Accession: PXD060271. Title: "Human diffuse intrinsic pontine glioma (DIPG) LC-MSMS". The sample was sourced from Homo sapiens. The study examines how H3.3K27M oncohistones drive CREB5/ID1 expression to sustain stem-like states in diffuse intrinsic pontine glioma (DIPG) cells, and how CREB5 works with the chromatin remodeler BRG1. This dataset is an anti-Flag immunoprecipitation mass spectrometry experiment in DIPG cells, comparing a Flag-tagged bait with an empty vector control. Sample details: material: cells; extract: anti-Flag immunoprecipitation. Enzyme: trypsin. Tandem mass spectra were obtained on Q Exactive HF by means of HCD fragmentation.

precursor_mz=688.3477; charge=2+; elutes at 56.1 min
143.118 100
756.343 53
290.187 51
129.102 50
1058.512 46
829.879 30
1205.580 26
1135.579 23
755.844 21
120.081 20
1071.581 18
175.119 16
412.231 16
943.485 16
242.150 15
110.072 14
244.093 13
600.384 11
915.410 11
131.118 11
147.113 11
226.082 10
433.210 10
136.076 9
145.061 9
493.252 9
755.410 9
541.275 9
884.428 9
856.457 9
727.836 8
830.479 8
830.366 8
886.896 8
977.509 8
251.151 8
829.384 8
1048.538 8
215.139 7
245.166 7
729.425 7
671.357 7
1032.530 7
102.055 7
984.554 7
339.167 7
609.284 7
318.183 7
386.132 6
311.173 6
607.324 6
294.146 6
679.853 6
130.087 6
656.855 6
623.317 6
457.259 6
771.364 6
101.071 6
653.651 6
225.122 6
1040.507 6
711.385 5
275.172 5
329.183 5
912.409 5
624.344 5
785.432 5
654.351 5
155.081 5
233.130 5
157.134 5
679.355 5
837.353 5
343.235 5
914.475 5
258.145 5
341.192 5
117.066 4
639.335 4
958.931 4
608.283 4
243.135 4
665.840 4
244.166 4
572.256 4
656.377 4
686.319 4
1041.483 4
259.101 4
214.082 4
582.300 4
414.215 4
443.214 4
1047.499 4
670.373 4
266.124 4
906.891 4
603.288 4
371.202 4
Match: [+57.0215]-LFDSTTLEHQK
Confidence in the match: moderate
Not ruled out: none in contention
Peak labels:
147.113	y1
275.172	y2
412.231	y3
541.275	y4
654.351	y5
755.410	y6
856.457	y7
943.485	y8
1058.512	y9
1205.580	y10
603.288	y10++
318.183	b2
433.210	b3
129.102	y1-H2O
130.087	y1-NH3
258.145	y2-NH3
1040.507	y9-H2O
1041.483	y9-NH3
143.118	a1
290.187	a2
101.071	imm(Q)
102.055	imm(E)
110.072	imm(H)
120.081	imm(F)